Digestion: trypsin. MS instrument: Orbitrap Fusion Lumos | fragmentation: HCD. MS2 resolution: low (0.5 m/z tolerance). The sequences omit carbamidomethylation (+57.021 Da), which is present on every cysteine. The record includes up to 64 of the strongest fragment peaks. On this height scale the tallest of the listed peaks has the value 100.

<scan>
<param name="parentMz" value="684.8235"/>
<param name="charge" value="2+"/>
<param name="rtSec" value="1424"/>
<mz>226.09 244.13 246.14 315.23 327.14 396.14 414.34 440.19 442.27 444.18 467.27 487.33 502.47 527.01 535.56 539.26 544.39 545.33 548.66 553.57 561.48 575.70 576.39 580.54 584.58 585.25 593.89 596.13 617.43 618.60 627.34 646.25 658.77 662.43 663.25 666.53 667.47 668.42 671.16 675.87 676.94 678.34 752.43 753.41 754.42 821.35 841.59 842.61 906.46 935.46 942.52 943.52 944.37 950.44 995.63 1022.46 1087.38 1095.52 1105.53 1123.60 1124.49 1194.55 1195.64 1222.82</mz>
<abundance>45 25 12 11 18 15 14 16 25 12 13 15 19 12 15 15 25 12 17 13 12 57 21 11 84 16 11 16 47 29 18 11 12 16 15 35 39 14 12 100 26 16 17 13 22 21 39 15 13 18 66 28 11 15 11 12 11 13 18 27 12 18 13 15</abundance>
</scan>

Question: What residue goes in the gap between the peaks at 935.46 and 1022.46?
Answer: Gap: 87.00 | Match: serine (S) | Residue mass: 87.03

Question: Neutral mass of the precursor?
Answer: 1367.632 Da, which is the difference m/z − 1.00728 multiplied by 2.

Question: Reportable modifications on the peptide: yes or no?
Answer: None to report.

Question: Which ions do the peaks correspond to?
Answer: {"y2+ +VK": 246.14, "y5+ +NST": 548.66, "y7+ +FG": 752.43, "b4+": 502.47, "b5+ +D": 617.43, "b7+ +FG": 821.35, "b8+ +N": 935.46, "b9+ +S": 1022.46, "b10+ +T": 1123.60, "b11+ +V": 1222.82, "b10-H2O+": 1105.53, "parent-H2O++": 675.87, "b10+ M+1": 1124.49}

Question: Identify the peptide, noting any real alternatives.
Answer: RETDDFGNSTVK
Probability: 99%